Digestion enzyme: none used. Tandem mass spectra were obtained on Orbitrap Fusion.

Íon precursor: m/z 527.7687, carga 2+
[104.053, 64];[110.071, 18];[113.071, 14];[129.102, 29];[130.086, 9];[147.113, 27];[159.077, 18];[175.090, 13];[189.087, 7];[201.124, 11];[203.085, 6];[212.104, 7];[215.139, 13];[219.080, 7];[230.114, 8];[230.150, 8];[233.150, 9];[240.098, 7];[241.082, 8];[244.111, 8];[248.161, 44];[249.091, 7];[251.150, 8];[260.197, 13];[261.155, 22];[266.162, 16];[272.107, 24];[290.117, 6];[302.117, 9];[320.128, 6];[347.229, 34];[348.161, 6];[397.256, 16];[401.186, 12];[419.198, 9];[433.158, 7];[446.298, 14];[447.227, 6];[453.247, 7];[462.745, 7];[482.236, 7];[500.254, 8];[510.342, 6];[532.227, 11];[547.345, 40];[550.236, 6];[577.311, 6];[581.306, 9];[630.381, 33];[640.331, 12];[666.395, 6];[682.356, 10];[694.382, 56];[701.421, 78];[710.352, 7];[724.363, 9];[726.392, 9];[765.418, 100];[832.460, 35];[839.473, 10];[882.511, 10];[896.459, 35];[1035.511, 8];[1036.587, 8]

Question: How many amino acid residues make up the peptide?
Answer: It has 10 residues.

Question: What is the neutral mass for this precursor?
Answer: Using (m/z − 1.00728) × 2, the mass is 1053.523 Da.

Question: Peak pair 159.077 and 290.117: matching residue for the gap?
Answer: Spacing 131.040 -> methionine (M), residue mass 131.040.

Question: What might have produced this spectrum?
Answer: {"GTMAM[+15.9949]TVVTK": 0.99}

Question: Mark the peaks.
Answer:
- 147.113: y1
- 248.161: y2
- 347.229: y3
- 446.298: y4
- 547.345: y5
- 694.382: y6
- 765.418: y7
- 896.459: y8
- 159.077: b2
- 290.117: b3
- 129.102: y1-H2O
- 130.086: y1-NH3
- 230.150: y2-H2O
- 630.381: y6-CH4SO
- 701.421: y7-CH4SO
- 832.460: y8-CH4SO
- 272.107: b3-H2O
- 175.090: int(MA-CO)
- 201.124: int(TV)
- 203.085: int(MA)
- 219.080: int(AM[+15.9949])
- 249.091: int(M[+15.9949]T)
- 302.117: int(AM[+15.9949]T-H2O)
- 320.128: int(AM[+15.9949]T)
- 348.161: int(M[+15.9949]TV)
- 419.198: int(AM[+15.9949]TV)
- 447.227: int(M[+15.9949]TVV)
- 104.053: Imm-M

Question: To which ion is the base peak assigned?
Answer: m/z 765.418 = y7; the last 7 residues (AMTVVTK), charge 1+.

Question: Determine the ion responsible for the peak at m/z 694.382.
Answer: The ion y6 gives the peak at m/z 694.382; it corresponds to the last 6 residues (MTVVTK), charge 1+.

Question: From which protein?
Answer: Phosphofurin acidic cluster sorting protein 1 (PACS1, Q6VY07), residues 871 to 880.

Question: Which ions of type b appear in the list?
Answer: b2 and b3.